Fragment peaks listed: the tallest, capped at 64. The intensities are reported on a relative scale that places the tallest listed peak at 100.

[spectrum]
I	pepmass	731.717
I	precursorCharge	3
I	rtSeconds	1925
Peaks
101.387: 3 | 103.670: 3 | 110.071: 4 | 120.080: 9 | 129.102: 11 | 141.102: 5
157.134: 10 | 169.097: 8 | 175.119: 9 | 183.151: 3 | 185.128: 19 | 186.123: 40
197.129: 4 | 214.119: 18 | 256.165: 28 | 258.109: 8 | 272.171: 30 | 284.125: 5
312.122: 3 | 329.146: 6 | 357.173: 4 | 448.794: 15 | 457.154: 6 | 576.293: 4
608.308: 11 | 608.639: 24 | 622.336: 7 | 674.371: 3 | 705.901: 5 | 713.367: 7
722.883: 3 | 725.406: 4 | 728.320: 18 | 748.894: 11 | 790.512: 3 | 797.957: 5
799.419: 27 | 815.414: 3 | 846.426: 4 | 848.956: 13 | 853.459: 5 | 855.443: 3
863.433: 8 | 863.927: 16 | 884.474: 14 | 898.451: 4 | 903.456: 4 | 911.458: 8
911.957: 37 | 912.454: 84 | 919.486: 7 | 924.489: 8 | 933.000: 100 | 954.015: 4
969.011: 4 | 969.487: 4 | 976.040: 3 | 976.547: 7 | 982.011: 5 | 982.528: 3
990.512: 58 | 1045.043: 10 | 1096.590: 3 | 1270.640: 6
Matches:
  NVDPAVTAYVEEDRKLFAR (confidence 0.99)
Modified residues: none; Calculated monoisotopic mass: 2192.1226 Da; Bond coverage: 8 of 18; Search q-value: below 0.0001; Organism: Akkermansia muciniphila; Stretches of unproven order: N1-V2, A8-D13, R14-A18
What each peak is:
immonium F: 120.08
int PA-CO: 141.10
int PA: 169.10
y1: 175.12
a2: 186.12
b2: 214.12
int DPA: 284.13
b3-NH3: 312.12
b3: 329.15
y16+++: 622.34
y12++: 748.89
y6: 790.51
y13++: 799.42
y14++: 848.96
y15++: 884.47
y16-NH3++: 924.49
y16++: 933.00
y17++: 990.51

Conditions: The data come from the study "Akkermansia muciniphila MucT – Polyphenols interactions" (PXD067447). Species: Akkermansia muciniphila ATCC BAA-835. Conditions of this sample: strain: MucT (ATCC BAA-835); material: cells; medium: basal medium; treatment: vehicle control; time: 21 h. The sample was digested using trypsin. The measurements used Orbitrap Exploris 480 as the mass spectrometer and HCD for fragmentation.